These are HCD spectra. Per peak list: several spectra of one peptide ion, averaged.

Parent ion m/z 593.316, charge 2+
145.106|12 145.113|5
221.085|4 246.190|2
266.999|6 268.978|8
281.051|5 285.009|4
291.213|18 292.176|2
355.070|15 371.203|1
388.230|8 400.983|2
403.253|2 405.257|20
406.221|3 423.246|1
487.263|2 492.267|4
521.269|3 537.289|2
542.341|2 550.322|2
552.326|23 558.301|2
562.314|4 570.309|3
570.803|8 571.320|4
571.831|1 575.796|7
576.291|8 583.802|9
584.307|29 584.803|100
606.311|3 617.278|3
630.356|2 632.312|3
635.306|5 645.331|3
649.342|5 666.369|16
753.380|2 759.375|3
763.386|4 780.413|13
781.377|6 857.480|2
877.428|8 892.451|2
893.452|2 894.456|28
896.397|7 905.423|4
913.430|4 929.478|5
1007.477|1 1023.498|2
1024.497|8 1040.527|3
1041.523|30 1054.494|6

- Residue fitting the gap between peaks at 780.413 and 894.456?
  Peak-to-peak difference 114.043; matches asparagine (N), residue mass 114.043.

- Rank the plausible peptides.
  [iTRAQ4plex]-FNNNFNK[iTRAQ4plex] (0.99)

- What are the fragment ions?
  291.213: y1 | 405.257: y2 | 552.326: y3 | 666.369: y4 | 780.413: y5 | 894.456: y6 | 292.176: b1 | 406.221: b2 | 781.377: b5 | 388.230: y2-NH3 | 649.342: y4-NH3 | 617.278: b4-NH3 | 492.267: a3 | 753.380: a5 | 584.307: parent-H2O 2+ | 584.803: parent-NH3 2+ | 145.106: tag ion

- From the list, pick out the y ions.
  y1, y2, y3, y4, y5 and y6.